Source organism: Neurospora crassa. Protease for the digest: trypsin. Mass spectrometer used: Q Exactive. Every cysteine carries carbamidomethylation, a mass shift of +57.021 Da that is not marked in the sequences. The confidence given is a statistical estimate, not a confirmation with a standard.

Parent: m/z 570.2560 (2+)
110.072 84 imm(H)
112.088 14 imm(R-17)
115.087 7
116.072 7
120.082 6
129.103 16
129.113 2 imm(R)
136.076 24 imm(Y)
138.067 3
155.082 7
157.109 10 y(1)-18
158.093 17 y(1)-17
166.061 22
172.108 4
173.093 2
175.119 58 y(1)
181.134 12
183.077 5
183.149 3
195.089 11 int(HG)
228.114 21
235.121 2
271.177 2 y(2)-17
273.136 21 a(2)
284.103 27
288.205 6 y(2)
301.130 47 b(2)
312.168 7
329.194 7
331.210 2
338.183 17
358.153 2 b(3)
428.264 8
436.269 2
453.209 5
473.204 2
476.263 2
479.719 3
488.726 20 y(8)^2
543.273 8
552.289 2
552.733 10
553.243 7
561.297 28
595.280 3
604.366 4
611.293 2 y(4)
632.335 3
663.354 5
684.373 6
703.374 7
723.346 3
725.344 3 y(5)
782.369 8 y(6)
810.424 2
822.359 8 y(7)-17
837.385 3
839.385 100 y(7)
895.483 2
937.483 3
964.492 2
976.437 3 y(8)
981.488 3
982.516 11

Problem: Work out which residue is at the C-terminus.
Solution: R, arginine.

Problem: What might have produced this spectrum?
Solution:
1. YHGGNCYLR (secure, 99%)